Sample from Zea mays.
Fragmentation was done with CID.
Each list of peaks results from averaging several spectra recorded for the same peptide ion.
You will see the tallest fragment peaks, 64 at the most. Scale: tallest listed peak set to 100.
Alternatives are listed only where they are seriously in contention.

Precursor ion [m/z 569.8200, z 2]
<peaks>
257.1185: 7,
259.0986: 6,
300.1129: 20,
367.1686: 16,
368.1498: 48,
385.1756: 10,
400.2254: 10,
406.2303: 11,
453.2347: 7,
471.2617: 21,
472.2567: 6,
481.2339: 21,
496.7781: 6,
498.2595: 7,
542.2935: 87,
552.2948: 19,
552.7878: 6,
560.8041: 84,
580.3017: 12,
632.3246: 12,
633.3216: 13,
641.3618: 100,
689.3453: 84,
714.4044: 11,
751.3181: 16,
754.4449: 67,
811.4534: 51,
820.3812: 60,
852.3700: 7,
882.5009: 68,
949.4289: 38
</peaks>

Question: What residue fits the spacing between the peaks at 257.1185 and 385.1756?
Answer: The gap amounts to 128.0571; the matching residue is glutamine (Q) at residue mass 128.0586.

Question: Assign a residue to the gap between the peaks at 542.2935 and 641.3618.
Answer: The observed gap, 99.0683, agrees with the residue mass of valine (V), 99.0684.

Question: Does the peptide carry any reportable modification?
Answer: Negative.

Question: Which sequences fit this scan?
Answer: {"QQQLVAAQPR": "very strong, 99%"}

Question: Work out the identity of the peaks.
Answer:
641.3618	y6
542.2935	y5
560.8041	p-H2O++
882.5009	y8
754.4449	y7
368.1498	b3-NH3
471.2617	y4
481.2339	b4-NH3
367.1686	b3-H2O
580.3017	b5-NH3
385.1756	b3
400.2254	y3
498.2595	b4
257.1185	b2
472.2567	y4 iso1

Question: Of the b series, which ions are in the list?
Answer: b2, b3 and b4.

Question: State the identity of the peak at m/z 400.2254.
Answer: That peak, m/z 400.2254, is y3: the last 3 residues (QPR), charge 1+.